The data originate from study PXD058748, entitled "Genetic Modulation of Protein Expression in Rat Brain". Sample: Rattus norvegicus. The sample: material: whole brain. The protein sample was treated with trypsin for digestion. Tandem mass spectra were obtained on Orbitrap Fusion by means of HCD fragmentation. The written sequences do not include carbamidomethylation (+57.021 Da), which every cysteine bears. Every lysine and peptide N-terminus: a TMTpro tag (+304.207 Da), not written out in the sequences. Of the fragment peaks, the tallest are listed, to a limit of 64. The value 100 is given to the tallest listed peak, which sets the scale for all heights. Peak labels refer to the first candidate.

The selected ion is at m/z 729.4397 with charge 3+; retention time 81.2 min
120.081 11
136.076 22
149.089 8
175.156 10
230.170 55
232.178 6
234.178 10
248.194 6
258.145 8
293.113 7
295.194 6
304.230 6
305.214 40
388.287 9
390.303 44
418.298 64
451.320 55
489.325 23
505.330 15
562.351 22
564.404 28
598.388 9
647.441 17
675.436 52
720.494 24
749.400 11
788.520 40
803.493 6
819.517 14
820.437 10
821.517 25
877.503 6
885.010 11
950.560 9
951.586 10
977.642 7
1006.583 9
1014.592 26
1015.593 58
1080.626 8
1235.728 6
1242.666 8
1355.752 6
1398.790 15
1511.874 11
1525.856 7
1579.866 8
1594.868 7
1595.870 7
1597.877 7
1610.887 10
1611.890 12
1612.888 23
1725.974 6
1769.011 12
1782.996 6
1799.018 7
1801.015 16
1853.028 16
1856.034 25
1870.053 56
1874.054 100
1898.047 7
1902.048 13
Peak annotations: 451.320 [y1] | 564.404 [y2] | 720.494 [y4] | 977.642 [y6] | 489.325 [y6(2+)] | 1235.728 [y8] | 1398.790 [y9] | 1511.874 [y10] | 1769.011 [y13] | 885.010 [y13(2+)] | 418.298 [b1] | 505.330 [b2] | 562.351 [b3] | 675.436 [b4] | 788.520 [b5] | 951.586 [b6] | 1080.626 [b7] | 390.303 [a1] | 647.441 [a4] | 258.145 [int. SGL] | 136.076 [immonium Y] | 305.214 [tag ion]
Peptide call: ISGLIYEETRGVLK (confidence 0.99)
Formula: C87[13C]14H170N20[15N]4O28
Calculated monoisotopic mass: 2185.2967 Da
Cleavages seen: 11 of 13
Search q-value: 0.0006
Protein match: Histone H4 (H4c2, P62804)
Organism: Rattus norvegicus
Observed mass: 2185.297 Da
Order taken from the database: T9-R10, G11-V12